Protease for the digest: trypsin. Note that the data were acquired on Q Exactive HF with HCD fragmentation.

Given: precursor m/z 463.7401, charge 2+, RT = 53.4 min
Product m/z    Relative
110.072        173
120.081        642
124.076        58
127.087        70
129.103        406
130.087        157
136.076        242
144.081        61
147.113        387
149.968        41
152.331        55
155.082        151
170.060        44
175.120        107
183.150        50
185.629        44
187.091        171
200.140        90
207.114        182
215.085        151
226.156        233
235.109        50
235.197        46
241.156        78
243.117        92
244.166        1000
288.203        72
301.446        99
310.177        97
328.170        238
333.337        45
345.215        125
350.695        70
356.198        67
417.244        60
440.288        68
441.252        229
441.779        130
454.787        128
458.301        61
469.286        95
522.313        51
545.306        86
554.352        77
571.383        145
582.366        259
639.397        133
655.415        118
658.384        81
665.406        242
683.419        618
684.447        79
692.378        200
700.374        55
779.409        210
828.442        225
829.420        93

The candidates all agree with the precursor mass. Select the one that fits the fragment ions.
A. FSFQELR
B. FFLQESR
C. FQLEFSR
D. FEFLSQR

It is A, FSFQELR. Per candidate, the matched b and y ions number 7 for A, 2 for B, 2 for C and 2 for D.

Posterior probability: 0.99
Ion assignments:
* 175.120 = y1 +R
* 288.203 = y2 +L
* 417.244 = y3 +E
* 545.306 = y4 +Q
* 692.378 = y5 +F
* 779.409 = y6 +S
* 235.109 = b2 +FS
* 207.114 = a2
* 120.081 = F immonium